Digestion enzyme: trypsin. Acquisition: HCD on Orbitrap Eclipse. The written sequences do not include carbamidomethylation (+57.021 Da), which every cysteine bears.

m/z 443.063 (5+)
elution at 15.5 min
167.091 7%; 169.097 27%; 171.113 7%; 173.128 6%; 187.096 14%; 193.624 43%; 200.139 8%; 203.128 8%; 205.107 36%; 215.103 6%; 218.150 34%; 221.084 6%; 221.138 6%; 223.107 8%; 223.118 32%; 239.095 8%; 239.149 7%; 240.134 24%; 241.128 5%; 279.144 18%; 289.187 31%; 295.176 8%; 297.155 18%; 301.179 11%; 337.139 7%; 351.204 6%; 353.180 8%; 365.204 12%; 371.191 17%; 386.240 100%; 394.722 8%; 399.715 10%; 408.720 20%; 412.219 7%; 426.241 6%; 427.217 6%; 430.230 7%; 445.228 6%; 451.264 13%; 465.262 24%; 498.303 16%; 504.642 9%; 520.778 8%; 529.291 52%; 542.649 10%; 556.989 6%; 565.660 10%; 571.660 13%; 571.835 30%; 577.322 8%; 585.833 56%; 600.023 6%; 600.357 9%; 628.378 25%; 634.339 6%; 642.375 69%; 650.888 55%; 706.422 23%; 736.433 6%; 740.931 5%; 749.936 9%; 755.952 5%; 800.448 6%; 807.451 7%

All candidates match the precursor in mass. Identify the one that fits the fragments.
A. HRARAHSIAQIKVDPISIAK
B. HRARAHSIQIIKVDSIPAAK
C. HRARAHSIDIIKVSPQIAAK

B, sequence HRARAHSIQIIKVDSIPAAK.

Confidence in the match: very high, 99%
Marked peaks: 218.150 [y2], 289.187 [y3], 386.240 [y4], 193.624 [y4(2+)], 800.448 [y8], 365.204 [b3], 408.720 [b7(2+)], 465.262 [b8(2+)], 529.291 [b9(2+)], 585.833 [b10(2+)], 642.375 [b11(2+)], 706.422 [b12(2+)], 755.952 [b13(2+)], 542.649 [b14(3+)], 571.660 [b15(3+)], 200.139 [y2-18], 399.715 [b7-18(2+)], 520.778 [b9-17(2+)], 577.322 [b10-17(2+)], 169.097 [int. PA], 215.103 [int. VD], 240.134 [int. PAA], 430.230 [int. KVDS]